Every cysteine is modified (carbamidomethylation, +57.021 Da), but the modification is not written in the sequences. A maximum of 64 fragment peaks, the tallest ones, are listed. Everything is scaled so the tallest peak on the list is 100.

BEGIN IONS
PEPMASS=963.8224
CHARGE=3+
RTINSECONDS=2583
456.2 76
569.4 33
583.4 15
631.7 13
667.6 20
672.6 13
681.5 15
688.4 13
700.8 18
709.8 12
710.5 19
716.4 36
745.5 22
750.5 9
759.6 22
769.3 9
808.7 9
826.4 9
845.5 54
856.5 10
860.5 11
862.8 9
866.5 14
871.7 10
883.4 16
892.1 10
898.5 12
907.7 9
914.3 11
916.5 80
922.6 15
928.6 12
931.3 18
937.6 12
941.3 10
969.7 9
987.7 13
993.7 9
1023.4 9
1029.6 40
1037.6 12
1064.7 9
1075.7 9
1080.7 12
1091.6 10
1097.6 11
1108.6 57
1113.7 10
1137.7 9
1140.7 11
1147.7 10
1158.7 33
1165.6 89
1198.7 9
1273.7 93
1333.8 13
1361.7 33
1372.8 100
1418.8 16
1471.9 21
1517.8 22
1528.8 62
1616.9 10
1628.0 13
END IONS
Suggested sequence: TFATPHGGGGPGAGPVGVVDELAEFLPSPR
Match confidence: 99%
Modifications: none
Error: -0.1 ppm
Explained intensity: 77%
Bonds covered: 18 of 29
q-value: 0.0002
Residues the ladder does not order: T1-G8, P11-G12, P27-R30
What each peak is: 456.2 y4+; 569.4 y5+; 716.4 y6+; 845.5 y7+; 916.5 y8+; 1029.6 y9+; 1158.7 y10+; 1273.7 y11+; 1372.8 y12+; 1471.9 y13+; 1528.8 y14+; 1628.0 y15+; 769.3 b8+; 826.4 b9+; 883.4 b10+; 1037.6 b12+; 1108.6 b13+; 1165.6 b14+; 583.4 b14++; 1361.7 b16+; 681.5 b16++; 1418.8 b17+; 709.8 b17++; 1517.8 b18+; 759.6 b18++; 1616.9 b19+; 866.5 b20++; 931.3 b21++; 987.7 b22++; 898.5 y8-H2O+; 1140.7 y10-H2O+; 1147.7 b14-H2O+; 672.6 b16-H2O++; 700.8 b17-H2O++; 750.5 b18-H2O++; 1080.7 y23-H2O++ or a13+

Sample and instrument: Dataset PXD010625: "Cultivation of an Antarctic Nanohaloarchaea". Conditions of this sample: run type: fraction series; organism: Candidatus Nanohaloarchaeum antarcticus with Halorubrum lacusprofundi (enrichment co-culture); material: cells (whole cell protein extract); extract: SDS-PAGE gel slice, in-gel trypsin digest; fraction: gel slice 52-95 kDa. Protein digestion was performed with trypsin. Instrument for these spectra: Orbitrap Fusion Lumos. Fragments were measured at unit resolution, so match them within 0.5 m/z.